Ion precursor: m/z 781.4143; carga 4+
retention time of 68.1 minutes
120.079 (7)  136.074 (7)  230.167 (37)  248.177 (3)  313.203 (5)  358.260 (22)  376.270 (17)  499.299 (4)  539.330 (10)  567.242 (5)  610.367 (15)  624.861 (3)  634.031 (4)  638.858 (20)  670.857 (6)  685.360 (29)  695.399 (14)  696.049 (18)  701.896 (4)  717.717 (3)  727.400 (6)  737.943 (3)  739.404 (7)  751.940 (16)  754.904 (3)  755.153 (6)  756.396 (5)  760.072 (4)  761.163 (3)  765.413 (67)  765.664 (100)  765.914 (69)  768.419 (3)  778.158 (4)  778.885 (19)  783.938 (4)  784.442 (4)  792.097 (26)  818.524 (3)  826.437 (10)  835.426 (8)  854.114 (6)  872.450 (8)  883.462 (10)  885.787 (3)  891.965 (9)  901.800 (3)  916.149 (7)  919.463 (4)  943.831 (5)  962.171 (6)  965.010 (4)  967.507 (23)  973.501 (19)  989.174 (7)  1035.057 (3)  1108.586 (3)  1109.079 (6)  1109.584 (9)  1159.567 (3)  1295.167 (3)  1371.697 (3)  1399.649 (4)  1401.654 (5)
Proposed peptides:
1) (+229.16)-M(+15.99)VSADAYK(+229.16)IIPGSRADFSEAYK(+229.16) (very strong, 99%)
PTMs: a TMT 6/10/11-plex tag on the N-terminus, oxidation on M1, a TMT 6/10/11-plex tag on K8 and a TMT 6/10/11-plex tag on K22
Molecular formula: C132[13C]12H227N30[15N]3O41S
Theoretical neutral mass: 3121.6727 Da
Explained intensity: 71%
Bonds covered: 14 of 21
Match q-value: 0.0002
Organism: Mus musculus
Observed mass: 3121.628 Da
Matched peaks: 120.079 = immonium F; 136.074 = immonium Y; 230.167 = intact tag; 358.260 = y1-18; 376.270 = y1; 499.299 = b3-64; 539.330 = y2; 610.367 = y3; 670.857 = b8(2+); 685.360 = b5-64; 727.400 = b9(2+); 739.404 = y4; 756.396 = b6-64; 765.413 = prec-64(4+); 765.664 = prec-64(4+) iso1; 765.914 = prec-64(4+) iso2; 768.419 = y16(3+); 778.885 = y12(2+); 783.938 = b10(2+); 784.442 = b10(2+) iso1; 792.097 = y17(3+); 826.437 = y5; 835.426 = y13(2+); 854.114 = y19(3+); 883.462 = y14-17(2+); 891.965 = y14(2+); 916.149 = y21(3+); 919.463 = b7-64; 973.501 = y6; 1159.567 = y8

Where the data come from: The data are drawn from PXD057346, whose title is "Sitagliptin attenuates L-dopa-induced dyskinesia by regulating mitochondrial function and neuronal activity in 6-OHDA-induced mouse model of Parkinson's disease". Source species: Mus musculus. The sample: run type: fraction series; material: striatum; mixed conditions: vehicle + L-dopa and sitagliptin + L-dopa; fraction: fraction 11. Digest: trypsin. Fragmentation: HCD; instrument: Orbitrap Exploris 240.